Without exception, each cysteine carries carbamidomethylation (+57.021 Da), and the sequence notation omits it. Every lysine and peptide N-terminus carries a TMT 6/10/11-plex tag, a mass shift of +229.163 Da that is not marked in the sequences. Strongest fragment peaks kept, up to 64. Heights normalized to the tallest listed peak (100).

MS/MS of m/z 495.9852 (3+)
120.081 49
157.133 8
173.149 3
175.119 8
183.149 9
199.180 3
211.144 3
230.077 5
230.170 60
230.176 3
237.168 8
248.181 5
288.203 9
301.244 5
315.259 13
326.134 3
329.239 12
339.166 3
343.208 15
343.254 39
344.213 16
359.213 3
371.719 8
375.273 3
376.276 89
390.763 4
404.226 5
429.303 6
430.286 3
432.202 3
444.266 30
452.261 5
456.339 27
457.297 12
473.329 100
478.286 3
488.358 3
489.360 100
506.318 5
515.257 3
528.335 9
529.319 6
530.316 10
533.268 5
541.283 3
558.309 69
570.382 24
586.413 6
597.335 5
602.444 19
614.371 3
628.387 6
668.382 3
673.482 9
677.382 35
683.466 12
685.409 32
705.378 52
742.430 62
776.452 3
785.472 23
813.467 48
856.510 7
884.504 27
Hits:
- IINDGAAILK - confident
Elemental formula: C62[13C]8H122N14[15N]2O18
Bond coverage: 9 of 9
From protein: Serine/threonine-protein phosphatase (Ppp3cc, E2CWF0)
Protein's organism: Rattus norvegicus
Neutral mass: 1484.934 Da
Peak assignments: y2 at 489.360, y1 at 376.276, b5 at 742.430, tag ion at 230.170, b6 at 813.467, b1 at 343.254, b4 at 685.409, b7 at 884.504, b2 at 456.339, b3 at 570.382, a6 at 785.472, y3 at 602.444, a1 at 315.259, y4 at 673.482, a7 at 856.510, int. ND at 230.077, b4-NH3 at 668.382

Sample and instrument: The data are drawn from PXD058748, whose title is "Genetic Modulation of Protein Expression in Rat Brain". This one is from Rattus norvegicus. The sample: material: whole brain. Enzymatic digestion was performed using trypsin. Setup: Orbitrap Fusion, HCD.